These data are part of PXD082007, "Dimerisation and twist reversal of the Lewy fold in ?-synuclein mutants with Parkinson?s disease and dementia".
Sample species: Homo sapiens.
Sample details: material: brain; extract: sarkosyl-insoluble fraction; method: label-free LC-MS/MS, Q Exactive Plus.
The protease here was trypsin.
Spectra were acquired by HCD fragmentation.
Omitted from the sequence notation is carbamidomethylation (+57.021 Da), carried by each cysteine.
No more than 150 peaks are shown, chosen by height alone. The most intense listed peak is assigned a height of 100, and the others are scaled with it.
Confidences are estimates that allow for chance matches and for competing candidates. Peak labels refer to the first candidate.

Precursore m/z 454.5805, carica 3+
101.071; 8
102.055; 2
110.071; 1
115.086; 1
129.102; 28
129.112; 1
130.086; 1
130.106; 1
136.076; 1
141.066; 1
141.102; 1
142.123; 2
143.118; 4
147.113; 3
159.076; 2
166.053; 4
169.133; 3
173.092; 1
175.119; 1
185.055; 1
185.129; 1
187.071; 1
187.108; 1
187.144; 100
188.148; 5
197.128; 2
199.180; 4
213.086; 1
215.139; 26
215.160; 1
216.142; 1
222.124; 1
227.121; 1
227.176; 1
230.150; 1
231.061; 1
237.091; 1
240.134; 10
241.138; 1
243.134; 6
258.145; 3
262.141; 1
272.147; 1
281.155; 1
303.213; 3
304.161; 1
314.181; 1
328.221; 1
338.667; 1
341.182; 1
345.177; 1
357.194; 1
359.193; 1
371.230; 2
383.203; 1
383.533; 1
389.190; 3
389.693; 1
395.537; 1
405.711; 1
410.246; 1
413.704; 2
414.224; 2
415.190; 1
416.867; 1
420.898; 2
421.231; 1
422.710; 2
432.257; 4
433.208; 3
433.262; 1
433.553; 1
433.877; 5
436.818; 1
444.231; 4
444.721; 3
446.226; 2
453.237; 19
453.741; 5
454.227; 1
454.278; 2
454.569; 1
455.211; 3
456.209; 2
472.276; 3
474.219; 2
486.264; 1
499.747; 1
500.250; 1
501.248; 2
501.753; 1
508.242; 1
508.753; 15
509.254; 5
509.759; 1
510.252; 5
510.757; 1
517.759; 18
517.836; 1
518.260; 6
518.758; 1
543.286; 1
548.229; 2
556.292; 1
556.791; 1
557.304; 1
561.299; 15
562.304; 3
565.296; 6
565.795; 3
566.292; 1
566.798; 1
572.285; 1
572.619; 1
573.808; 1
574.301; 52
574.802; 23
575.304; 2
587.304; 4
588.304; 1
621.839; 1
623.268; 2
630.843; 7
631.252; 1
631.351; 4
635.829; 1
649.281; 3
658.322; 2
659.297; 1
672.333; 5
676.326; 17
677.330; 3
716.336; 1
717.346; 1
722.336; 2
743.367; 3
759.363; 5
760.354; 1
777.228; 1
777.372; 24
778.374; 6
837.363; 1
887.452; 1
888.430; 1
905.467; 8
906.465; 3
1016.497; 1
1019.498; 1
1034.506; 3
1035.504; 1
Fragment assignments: 147.113 y1+ +K, 303.213 y2+ +R, 432.257 y3+ +E, 561.299 y4+ +E, 281.155 y4++, 676.326 y5+ +N[+0.9840], 338.667 y5++, 777.372 y6+ +T, 389.190 y6++, 905.467 y7+ +K, 1034.506 y8+ +E, 517.759 y8++, 574.301 y9++ +I, 383.203 y9+++, 630.843 y10++ +L, 420.898 y10+++, 215.139 b2+ +TL, 328.221 b3+ +I, 129.102 y1-H2O+, 130.086 y1-NH3+, 543.286 y4-H2O+, 272.147 y4-H2O++, 659.297 y5-NH3+, 759.363 y6-H2O+, 887.452 y7-H2O+, 444.231 y7-H2O++, 444.721 y7-NH3++, 1016.497 y8-H2O+, 508.753 y8-H2O++, 565.296 y9-H2O++, 621.839 y10-H2O++, 197.128 b2-H2O+, 187.144 a2+, 199.180 internal-LI-CO, 227.176 internal-LI, 230.150 internal-KT, 240.134 internal-EK-H2O, 243.134 internal-IE, 258.145 internal-EK, 341.182 internal-EKT-H2O, 345.177 internal-KTN[+0.9840], 359.193 internal-EKT, 371.230 internal-IEK, 415.190 internal-EER, 472.276 internal-IEKT, 474.219 internal-EKTN[+0.9840], 102.055 E immonium, 129.112 R immonium, 130.106 y1-H2O+ 13C, 188.148 a2+ 13C, 216.142 b2+ 13C, 241.138 internal-EK-H2O 13C, 389.693 y6++ 13C, 421.231 y10+++ 13C, 433.262 y3+ 13C, 509.254 y8-H2O++ 13C, 509.759 y8-H2O++ 13C2, 518.260 y8++ 13C, 518.758 y8++ 13C2, 562.304 y4+ 13C, 565.795 y9-H2O++ 13C, 566.292 y9-H2O++ 13C2, 574.802 y9++ 13C, 575.304 y9++ 13C2, 677.330 y5+ 13C, 778.374 y6+ 13C, 906.465 y7+ 13C, 1035.504 y8+ 13C
Putative peptide: TLIEKTN[+0.9840]EERK
Confidence: secure
Mods: deamidation on N7
Precursor error: -0.1 ppm
Bond coverage: 10 of 10
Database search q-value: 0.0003
Protein match: Clusterin (CLU, P10909)
Taxon: Homo sapiens
Neutral mass: 1360.720 Da